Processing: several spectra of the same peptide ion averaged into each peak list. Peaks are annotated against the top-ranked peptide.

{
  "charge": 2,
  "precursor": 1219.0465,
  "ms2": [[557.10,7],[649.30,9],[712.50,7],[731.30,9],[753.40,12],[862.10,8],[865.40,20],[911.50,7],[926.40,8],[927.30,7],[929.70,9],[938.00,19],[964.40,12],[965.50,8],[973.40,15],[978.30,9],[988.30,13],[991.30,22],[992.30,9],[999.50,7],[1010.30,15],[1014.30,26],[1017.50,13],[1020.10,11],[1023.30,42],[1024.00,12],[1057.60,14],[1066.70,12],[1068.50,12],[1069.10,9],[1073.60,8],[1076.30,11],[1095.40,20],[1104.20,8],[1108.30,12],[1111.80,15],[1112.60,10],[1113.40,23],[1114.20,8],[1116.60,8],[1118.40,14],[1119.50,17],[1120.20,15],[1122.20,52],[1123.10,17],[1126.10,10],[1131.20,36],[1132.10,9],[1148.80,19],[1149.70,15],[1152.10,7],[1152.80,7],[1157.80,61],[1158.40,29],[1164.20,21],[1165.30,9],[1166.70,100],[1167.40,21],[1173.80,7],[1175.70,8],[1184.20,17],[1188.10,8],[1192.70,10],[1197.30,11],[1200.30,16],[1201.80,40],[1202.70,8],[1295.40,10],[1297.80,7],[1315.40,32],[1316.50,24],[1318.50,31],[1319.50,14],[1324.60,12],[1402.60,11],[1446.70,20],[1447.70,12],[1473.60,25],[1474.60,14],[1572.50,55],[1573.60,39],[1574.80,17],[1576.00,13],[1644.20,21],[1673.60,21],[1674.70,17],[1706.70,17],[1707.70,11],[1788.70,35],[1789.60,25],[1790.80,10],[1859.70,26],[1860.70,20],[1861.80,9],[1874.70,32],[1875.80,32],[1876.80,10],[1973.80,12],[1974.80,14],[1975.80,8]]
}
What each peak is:
731.30 b7
862.10 b8
938.00 y19++
964.40 y10
965.50 y10 isotope
988.30 y20++
991.30 b9
992.30 b9 isotope
1023.30 b20++
1068.50 y21++
1122.20 y12
1123.10 y12 isotope
1126.10 y22++
1131.20 b22++
1166.70 b23++
1315.40 b12
1316.50 b12 isotope
1318.50 y14
1319.50 y14 isotope
1402.60 b13
1446.70 y15
1447.70 y15 isotope
1473.60 b14
1474.60 b14 isotope
1572.50 b15
1573.60 b15 isotope
1673.60 b16
1674.70 b16 isotope
1706.70 y17
1707.70 y17 isotope
1788.70 b17
1789.60 b17 isotope
1859.70 b18
1860.70 b18 isotope
1874.70 y19
1875.80 y19 isotope
1973.80 b19
1974.80 b19 isotope
Peptide: VSDC[+57.0215]TPAMEKPVSAVTDANASEAS, probability 99%
Calculated mass: 2436.0785 Da

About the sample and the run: The sample is from Rattus norvegicus. Fragmented by CID. Fragments were measured at unit resolution, so match them within 0.5 m/z.